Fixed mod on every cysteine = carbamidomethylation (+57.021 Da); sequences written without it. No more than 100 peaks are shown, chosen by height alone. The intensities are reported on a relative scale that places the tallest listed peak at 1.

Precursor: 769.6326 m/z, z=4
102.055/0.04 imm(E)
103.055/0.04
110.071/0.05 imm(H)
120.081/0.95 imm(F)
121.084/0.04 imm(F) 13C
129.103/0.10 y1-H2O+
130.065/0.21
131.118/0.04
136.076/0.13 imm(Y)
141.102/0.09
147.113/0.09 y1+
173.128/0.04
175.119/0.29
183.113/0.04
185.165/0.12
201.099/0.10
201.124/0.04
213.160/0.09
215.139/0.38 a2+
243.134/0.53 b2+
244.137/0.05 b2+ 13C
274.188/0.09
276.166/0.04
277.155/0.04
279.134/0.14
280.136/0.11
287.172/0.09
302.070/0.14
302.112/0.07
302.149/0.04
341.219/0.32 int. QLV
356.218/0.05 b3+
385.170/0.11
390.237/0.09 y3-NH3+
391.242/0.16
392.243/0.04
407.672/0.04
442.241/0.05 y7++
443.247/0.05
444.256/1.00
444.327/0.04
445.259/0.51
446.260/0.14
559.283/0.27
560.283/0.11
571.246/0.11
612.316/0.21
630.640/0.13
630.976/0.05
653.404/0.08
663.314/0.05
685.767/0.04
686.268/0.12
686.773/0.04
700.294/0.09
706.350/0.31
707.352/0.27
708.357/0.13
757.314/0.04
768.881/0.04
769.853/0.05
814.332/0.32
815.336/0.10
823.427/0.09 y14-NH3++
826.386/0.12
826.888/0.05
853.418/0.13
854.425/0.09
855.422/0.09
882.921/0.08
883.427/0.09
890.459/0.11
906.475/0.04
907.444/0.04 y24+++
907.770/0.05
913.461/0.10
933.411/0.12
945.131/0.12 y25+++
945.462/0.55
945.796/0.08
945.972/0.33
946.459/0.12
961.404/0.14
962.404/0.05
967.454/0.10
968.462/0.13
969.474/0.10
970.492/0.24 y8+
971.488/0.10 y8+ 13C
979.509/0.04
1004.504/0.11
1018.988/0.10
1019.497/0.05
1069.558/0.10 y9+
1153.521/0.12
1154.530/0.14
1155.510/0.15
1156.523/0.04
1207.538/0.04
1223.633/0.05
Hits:
1) LEIVEGANHGYTEHQSQLVSTVM[Oxidation]EFIK, probability 90%
Molecular formula: C135H211N35O45S
Intensity explained: 26%
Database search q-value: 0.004
Neutral mass: 3074.501 Da
Order not shown by the fragments: L1-E2, V4-L18, T21-I26

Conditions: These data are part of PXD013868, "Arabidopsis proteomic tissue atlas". The sample derives from Arabidopsis thaliana. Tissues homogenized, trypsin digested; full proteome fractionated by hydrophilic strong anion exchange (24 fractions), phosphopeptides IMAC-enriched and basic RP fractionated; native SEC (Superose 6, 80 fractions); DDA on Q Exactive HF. The sample: strain: Columbia-0; genotype: wild type. Peptides were generated by digestion with trypsin. Note that the data were acquired on Q Exactive HF with HCD fragmentation.